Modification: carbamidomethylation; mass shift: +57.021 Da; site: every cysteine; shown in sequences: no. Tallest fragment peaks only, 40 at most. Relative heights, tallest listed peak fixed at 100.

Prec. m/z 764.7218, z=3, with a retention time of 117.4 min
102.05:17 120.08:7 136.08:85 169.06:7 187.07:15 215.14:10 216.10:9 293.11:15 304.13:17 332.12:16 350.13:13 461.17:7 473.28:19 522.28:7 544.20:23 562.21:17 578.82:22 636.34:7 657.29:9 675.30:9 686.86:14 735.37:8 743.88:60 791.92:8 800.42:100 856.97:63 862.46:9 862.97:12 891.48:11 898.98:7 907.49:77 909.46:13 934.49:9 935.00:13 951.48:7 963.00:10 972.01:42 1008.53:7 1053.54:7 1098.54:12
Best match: EGYETLLNTDIGRELDQLGR
Estimated confidence: 99%
Mods: none
Formula: C97H158N28O36
Intensity explained: 82%
Backbone bonds with an ion: 11 of 19
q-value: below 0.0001
Neutral mass: 2291.144 Da
Residues whose order the peaks leave open: E1-G2, G12-D16, Q17-R20
Ion assignments:
102.05 17 a_1
120.08 7 unassigned
136.08 85 imm(Y)
169.06 7 b_2-H2O
187.07 15 b_2
215.14 10 TL internal
216.10 9 NT internal
293.11 15 YE internal
304.13 17 unassigned
332.12 16 b_3-H2O
350.13 13 b_3
461.17 7 b_4-H2O
473.28 19 y_4
522.28 7 y_9(2+)
544.20 23 unassigned
562.21 17 b_5-H2O
578.82 22 y_10(2+)
636.34 7 y_11(2+)
657.29 9 unassigned
675.30 9 b_6-H2O
686.86 14 y_12(2+)
735.37 8 y_13-NH3(2+)
743.88 60 y_13(2+)
791.92 8 y_14-NH3(2+)
800.42 100 y_14(2+)
856.97 63 y_15(2+)
862.46 9 unassigned
862.97 12 unassigned
891.48 11 unassigned
898.98 7 y_16-NH3(2+)
907.49 77 y_16(2+)
909.46 13 unassigned
934.49 9 unassigned
935.00 13 unassigned
951.48 7 unassigned
963.00 10 y_17-H2O(2+)
972.01 42 y_17(2+)
1008.53 7 unassigned
1053.54 7 y_18(2+)
1098.54 12 unassigned

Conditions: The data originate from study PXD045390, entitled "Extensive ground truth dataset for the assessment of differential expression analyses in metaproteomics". Digestion protease: trypsin. Instrument: Orbitrap Exploris 480 (fragmentation by HCD).